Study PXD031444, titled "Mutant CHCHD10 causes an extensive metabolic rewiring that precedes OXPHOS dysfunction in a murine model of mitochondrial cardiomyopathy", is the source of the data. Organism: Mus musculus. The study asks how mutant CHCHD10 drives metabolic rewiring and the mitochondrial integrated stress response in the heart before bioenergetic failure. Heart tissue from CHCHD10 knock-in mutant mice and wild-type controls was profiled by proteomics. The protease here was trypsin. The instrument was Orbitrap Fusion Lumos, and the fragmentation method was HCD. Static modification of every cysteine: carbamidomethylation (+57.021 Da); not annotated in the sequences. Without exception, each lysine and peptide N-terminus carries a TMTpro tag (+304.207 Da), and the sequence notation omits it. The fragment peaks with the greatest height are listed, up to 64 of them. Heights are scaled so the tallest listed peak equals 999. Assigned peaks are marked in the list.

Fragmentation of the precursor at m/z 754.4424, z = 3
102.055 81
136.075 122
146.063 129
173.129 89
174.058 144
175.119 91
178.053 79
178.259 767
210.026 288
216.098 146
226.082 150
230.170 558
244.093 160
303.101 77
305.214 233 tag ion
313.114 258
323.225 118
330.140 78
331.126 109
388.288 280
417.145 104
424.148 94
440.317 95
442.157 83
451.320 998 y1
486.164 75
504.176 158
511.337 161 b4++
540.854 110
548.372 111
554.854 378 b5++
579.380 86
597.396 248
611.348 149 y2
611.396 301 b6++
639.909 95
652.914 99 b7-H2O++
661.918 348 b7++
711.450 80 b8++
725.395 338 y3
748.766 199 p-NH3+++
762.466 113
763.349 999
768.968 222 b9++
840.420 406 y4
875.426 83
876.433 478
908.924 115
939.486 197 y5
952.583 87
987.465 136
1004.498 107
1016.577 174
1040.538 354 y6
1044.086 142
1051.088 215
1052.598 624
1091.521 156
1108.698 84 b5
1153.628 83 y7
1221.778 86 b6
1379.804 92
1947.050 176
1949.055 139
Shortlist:
1. GKINSITVDNCK - 99%
Modified residues: only the fixed ones
Molecular formula: C79[13C]21H172N20[15N]6O29S
Error: +1.0 ppm
Cleavages seen: 8 of 11
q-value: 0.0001
Protein match: Adenylyl cyclase-associated protein 1 (Cap1, P40124)
Protein positions: 364-375
Species: Mus musculus
Observed mass: 2260.305 Da
Order not fixed by the main ion series: G1-N4